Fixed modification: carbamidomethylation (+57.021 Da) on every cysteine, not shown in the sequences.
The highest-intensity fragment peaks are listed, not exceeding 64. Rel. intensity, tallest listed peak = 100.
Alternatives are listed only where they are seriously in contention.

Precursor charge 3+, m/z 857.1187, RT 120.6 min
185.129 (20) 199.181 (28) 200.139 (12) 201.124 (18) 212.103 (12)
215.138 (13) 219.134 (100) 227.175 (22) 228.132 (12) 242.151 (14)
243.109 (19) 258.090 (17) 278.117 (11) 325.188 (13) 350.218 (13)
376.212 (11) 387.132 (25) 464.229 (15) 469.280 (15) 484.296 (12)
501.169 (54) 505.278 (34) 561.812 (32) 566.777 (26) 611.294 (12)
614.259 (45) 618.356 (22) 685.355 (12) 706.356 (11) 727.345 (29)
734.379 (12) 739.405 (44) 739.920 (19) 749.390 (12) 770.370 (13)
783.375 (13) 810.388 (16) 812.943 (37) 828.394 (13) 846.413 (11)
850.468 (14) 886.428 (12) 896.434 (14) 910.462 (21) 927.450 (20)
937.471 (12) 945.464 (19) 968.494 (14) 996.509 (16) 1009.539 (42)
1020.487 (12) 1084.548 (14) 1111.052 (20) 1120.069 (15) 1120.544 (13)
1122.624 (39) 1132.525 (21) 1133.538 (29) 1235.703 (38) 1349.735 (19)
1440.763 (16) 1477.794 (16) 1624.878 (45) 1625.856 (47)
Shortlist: {"ALSQERPQVLLNQFPCENLLTV": 0.90}
PTMs: only the fixed ones
Elemental formula: C113H185N31O35S
Precursor error: -1.1 ppm
Share of listed intensity explained: 59%
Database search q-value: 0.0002
Source protein: Tubulin tyrosine ligase-like family, member 12 (Ttll12, G3HXU0)
Position in protein: 357-378
Taxon: Cricetulus griseus
Termini: one end was not made by the enzyme
Residues the ladder does not order: A1-L2, S3-R6, P7-Q8, P15-L20, T21-V22
Assignments:
mz,ion
219.134,y2
614.259,internal-PCENL
1624.878,b14
739.405,b13++
1009.539,b9
1122.624,b10
1235.703,b11
812.943,b14++
505.278,b9++
561.812,b10++
727.345,internal-PCENLL
199.181,internal-LL-CO
387.132,internal-PCE
618.356,b11++
227.175,internal-LL
910.462,b8
927.450,y8-H2O
1111.052,b19-NH3++
185.129,b2
1349.735,b12
945.464,y8
243.109,internal-NQ
201.124,y2-H2O
258.090,internal-PC
1477.794,b13
215.138,internal-LT
200.139,internal-QV-CO
685.355,b6
228.132,internal-QV

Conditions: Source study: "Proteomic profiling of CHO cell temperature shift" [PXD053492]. Sample from Cricetulus griseus. The sample: strain: CHO-K1 (monoclonal antibody producing); material: cells; medium: SFM-II; treatment: temperature shift to 31 °C. Digestion protease: trypsin. Fragmentation: HCD; instrument: Orbitrap Eclipse.